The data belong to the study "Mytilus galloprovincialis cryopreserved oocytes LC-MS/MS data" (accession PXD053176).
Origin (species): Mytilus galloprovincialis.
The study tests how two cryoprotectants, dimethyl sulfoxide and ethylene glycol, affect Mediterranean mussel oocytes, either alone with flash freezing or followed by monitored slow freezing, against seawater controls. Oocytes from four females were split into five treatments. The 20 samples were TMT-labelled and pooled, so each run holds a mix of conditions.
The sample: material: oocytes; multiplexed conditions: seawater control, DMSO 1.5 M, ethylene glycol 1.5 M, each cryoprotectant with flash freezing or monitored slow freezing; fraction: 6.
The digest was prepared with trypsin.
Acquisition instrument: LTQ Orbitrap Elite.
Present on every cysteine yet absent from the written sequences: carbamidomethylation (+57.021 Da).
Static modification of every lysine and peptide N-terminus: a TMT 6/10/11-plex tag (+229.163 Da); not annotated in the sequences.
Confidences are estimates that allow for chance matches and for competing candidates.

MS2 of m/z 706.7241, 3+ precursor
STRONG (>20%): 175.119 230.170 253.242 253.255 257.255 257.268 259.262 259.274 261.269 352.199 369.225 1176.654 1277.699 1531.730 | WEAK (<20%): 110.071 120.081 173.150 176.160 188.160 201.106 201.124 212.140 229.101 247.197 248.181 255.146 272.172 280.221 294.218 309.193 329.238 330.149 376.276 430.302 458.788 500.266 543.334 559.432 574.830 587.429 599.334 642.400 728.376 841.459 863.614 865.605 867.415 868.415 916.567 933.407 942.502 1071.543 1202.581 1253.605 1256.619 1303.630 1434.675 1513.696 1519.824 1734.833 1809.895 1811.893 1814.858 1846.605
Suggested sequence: KPMTMETIEVMPPR, confident
PTMs: only the fixed ones | Elemental formula: C87[13C]8H162N20[15N]2O25S3 | Precursor mass error: +2.5 ppm | Precursor neutral mass: 2117.150 Da
Annotation:
m/z 230.170: whole tag
m/z 1531.730: y13
m/z 352.199: y3-NH3
m/z 1277.699: b7
m/z 1176.654: b6
m/z 369.225: y3
m/z 175.119: y1
m/z 587.429: b1
m/z 728.376: y6
m/z 255.146: y2-NH3
m/z 599.334: y5
m/z 942.502: y8
m/z 1303.630: y11
m/z 1519.824: b9
m/z 1202.581: y10
m/z 272.172: y2
m/z 559.432: a1
m/z 500.266: y4
m/z 330.149: int PMT
m/z 1071.543: y9
m/z 458.788: b4++
m/z 294.218: b1++
m/z 841.459: y7
m/z 916.567: b4
m/z 1434.675: y12